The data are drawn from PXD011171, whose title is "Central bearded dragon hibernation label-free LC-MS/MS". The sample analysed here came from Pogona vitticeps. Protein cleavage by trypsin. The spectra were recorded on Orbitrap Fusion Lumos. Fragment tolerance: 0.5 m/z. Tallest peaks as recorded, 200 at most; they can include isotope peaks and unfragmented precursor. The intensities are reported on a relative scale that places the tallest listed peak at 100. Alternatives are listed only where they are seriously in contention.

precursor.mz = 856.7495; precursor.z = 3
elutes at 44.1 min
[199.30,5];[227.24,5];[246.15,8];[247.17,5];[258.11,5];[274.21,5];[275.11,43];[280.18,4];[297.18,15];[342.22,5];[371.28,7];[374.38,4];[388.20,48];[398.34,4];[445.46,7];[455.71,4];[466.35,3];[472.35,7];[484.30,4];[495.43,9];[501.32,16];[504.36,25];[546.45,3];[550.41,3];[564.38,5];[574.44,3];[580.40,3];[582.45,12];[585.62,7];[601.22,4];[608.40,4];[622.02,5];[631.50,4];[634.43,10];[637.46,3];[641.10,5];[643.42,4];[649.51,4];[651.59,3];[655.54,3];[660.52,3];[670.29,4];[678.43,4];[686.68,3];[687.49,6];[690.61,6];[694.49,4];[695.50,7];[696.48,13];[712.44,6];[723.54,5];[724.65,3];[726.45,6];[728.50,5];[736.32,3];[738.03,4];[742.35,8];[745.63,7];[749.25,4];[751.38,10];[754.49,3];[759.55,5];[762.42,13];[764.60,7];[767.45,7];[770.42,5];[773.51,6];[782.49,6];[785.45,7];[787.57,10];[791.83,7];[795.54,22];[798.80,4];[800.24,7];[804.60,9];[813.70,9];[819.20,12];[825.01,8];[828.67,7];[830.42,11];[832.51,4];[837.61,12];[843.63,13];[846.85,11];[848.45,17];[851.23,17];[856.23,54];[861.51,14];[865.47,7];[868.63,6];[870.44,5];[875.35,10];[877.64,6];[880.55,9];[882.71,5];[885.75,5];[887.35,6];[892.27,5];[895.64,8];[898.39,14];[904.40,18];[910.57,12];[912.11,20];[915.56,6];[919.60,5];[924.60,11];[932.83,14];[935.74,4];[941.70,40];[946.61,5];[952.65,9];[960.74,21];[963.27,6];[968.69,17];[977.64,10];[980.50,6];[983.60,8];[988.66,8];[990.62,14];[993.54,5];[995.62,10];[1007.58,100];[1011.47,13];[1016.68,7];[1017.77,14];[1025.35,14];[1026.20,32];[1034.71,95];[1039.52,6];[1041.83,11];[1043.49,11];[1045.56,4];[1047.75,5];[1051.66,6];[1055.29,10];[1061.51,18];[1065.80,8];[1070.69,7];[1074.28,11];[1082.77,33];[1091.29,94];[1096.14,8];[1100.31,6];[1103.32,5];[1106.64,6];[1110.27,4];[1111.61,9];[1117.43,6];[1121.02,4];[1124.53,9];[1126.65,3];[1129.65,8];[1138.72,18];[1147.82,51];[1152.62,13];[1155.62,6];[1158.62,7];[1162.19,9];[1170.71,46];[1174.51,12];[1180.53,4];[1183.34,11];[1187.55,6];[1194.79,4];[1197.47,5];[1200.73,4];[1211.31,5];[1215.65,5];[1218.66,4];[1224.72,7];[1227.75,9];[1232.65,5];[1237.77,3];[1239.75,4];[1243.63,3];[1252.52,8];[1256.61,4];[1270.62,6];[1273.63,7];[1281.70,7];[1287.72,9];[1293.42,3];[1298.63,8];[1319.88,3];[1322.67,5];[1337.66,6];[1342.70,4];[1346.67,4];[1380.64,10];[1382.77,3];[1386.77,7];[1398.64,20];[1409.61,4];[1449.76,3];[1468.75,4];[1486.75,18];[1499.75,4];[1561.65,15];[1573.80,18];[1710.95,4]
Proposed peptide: NC(+57.02)IIWGNHSSTQYPDVNHAKVK
Probability correct: 99%
Modifications: carbamidomethylation on C2
Calculated monoisotopic mass: 2567.2339 Da
Precursor mass error: -2.8 ppm
Explained intensity: 39%
Backbone bonds with an ion: 17 of 21
Observed mass: 2567.227 Da
Annotated peaks:
| m/z | ion |
|---|---|
| 246.15 | y2 |
| 258.11 | b2-NH3 |
| 275.11 | b2 |
| 374.38 | y3 |
| 388.20 | b3 |
| 484.30 | b4-NH3 |
| 501.32 | b4 |
| 504.36 | y9(2+) |
| 582.45 | y5 |
| 670.29 | b5-NH3 |
| 696.48 | y6 |
| 787.57 | y14(2+) |
| 795.54 | y7 |
| 910.57 | y8 |
| 941.70 | y17(2+) |
| 995.62 | b8 |
| 1007.58 | y9 |
| 1034.71 | y18(2+) |
| 1091.29 | y19(2+) |
| 1138.72 | y20-H2O(2+) |
| 1147.82 | y20(2+) |
| 1152.62 | y10-H2O |
| 1162.19 | b20(2+) |
| 1170.71 | y10 |
| 1227.75 | y21(2+) |
| 1270.62 | b11 |
| 1298.63 | y11 |
| 1380.64 | b12-H2O |
| 1398.64 | b12 |
| 1486.75 | y13 |
| 1561.65 | b13 |
| 1573.80 | y14 |
| 1710.95 | y15 |